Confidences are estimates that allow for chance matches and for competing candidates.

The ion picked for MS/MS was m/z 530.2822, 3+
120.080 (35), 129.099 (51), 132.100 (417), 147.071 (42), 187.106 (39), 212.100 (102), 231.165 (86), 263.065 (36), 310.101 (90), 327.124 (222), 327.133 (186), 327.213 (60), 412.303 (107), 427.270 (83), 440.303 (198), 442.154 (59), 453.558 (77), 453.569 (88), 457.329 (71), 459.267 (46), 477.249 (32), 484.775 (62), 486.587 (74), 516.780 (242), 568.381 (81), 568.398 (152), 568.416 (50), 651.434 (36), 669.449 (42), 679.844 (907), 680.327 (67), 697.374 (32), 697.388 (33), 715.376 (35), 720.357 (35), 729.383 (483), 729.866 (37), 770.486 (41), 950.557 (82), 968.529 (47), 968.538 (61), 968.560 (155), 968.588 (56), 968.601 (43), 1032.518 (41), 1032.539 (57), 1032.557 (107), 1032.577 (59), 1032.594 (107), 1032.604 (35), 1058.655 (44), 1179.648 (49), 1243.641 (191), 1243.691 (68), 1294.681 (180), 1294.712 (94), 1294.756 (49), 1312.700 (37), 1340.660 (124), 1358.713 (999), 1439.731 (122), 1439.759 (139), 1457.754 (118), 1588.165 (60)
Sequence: RGLLKTTM(ox)DPNDVI (high)
Modifications: oxidation on M8 | Precursor mass error: -2.7 ppm | Protein match: Beta-1,4-glucuronyltransferase 1 (B4GAT1, O43505) | Species: Homo sapiens | Stretches of unproven order: R1-L3, P10-N11
Fragment annotation:
120.080 35 unknown
129.099 51 unknown
132.100 417 y1
147.071 42 unknown
187.106 39 unknown
212.100 102 int PN
231.165 86 y2
263.065 36 unknown
310.101 90 unknown
327.124 222 unknown
327.133 186 int DPN
327.213 60 b3
412.303 107 a4
427.270 83 unknown
440.303 198 b4
442.154 59 int DPND
453.558 77 unknown
453.569 88 unknown
457.329 71 unknown
459.267 46 b8 2+
477.249 32 unknown
484.775 62 unknown
486.587 74 unknown
516.780 242 b9 2+
568.381 81 unknown
568.398 152 b5
568.416 50 unknown
651.434 36 b6-H2O
669.449 42 b6
679.844 907 b12 2+
680.327 67 unknown
697.374 32 unknown
697.388 33 unknown
715.376 35 unknown
720.357 35 b13-H2O 2+
729.383 483 b13 2+
729.866 37 unknown
770.486 41 b7
950.557 82 unknown
968.529 47 unknown
968.538 61 unknown
968.560 155 b9-CH4SO
968.588 56 unknown
968.601 43 unknown
1032.518 41 unknown
1032.539 57 unknown
1032.557 107 b9
1032.577 59 unknown
1032.594 107 unknown
1032.604 35 unknown
1058.655 44 unknown
1179.648 49 b11-CH4SO
1243.641 191 b11
1243.691 68 unknown
1294.681 180 b12-CH4SO
1294.712 94 unknown
1294.756 49 unknown
1312.700 37 unknown
1340.660 124 b12-H2O
1358.713 999 b12
1439.731 122 b13-H2O
1439.759 139 unknown
1457.754 118 b13
1588.165 60 unknown

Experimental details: The sample analysed here came from Homo sapiens. Conditions of this sample: run type: fraction series; strain: IHW09060; material: HLA-homozygous B lymphoblastoid cells; medium: RPMI with 15% fetal bovine serum and sodium pyruvate; extract: HLA-DQ-bound peptides (SPVL3 antibody affinity eluate); fraction: RP-HPLC fraction 21. The peptides were not produced by a protease digestion step. The instrument was TripleTOF 5600.